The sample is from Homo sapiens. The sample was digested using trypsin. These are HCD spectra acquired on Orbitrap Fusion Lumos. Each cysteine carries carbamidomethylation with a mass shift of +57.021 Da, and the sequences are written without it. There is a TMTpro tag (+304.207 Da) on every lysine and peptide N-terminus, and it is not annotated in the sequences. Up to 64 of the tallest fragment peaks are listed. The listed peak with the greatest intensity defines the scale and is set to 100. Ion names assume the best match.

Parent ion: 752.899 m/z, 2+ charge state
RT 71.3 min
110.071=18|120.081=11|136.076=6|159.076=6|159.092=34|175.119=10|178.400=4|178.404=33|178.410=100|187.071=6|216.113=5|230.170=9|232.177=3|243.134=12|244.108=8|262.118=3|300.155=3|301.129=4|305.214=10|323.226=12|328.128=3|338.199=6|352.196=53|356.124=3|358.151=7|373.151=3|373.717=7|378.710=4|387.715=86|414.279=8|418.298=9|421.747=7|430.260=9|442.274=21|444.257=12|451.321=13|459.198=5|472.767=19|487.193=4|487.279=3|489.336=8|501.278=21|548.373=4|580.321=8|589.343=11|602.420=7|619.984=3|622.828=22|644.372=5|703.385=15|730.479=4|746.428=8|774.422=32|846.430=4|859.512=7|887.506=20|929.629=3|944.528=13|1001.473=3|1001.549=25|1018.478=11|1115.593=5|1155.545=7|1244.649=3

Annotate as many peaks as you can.
imm W = 159.092; b4 = 774.422; b7 = 1001.549; b9^2+ = 622.828; b1 = 442.274; b7^2+ = 501.278; b5 = 887.506; b6^2+ = 472.767; imm H = 110.071; b3 = 703.385; b6 = 944.528; b5^2+ = 444.257; y2-18 = 243.134; b2 = 589.343; imm F = 120.081; tag ion = 305.214; a4 = 746.428; a1 = 414.279; int GGWG = 358.151; a5 = 859.512; int GGW = 301.129; int WGE = 373.151; b9 = 1244.649; y3-18 = 300.155

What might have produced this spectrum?
1) HFNALGGWGEL - 99%

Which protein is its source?
Leukotriene A-4 hydrolase (LTA4H, P09960), residues 340 to 350.

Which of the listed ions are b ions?
b1, b2, b3, b4, b5, b6, b7 and b9.